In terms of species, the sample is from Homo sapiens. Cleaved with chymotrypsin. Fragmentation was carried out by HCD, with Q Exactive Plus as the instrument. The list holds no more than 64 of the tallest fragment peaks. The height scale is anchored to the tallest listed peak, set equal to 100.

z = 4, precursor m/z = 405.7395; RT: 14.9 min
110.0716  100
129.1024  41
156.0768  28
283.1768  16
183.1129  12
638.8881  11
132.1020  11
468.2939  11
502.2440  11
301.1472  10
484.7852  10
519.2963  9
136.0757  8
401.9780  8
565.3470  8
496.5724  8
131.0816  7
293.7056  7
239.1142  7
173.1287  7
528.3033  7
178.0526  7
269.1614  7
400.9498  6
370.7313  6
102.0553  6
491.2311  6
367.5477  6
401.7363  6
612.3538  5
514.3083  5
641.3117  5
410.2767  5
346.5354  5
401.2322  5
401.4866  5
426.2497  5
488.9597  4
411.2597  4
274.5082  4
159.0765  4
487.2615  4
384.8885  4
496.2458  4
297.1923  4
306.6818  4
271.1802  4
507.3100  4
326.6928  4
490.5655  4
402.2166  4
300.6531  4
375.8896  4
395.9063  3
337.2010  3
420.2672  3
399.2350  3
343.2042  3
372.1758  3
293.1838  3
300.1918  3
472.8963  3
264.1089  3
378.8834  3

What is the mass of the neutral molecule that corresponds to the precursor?
1618.929 Da, calculated as (m/z − 1.00728) × 4.

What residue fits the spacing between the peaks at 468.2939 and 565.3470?
Gap of 97.0531 observed, consistent with residue mass 97.0528 for proline (P).

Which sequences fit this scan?
RARVEKVESPAKIH, very high

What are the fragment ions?
102.0553 → imm. E
110.0716 → imm. H
156.0768 → y1
269.1614 → y2
283.1768 → y5 2+
297.1923 → internal PAK
306.6818 → b5 2+
326.6928 → y6 2+
370.7313 → b6 2+
384.8885 → b10 3+
401.2322 → prec-H2O 4+
401.4866 → prec-NH3 4+
401.7363 → prec-NH3 4+ 13C
410.2767 → internal PAKI
411.2597 → b7-H2O 2+
420.2672 → b7 2+
468.2939 → y4
484.7852 → b8 2+
488.9597 → b13 3+
519.2963 → b9-H2O 2+
528.3033 → b9 2+
565.3470 → y5
612.3538 → b5

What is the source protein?
Staphylococcal nuclease domain-containing protein 1 (SND1, Q7KZF4), residues 747 to 760.

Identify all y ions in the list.
y1, y2, y4, y5 and y6.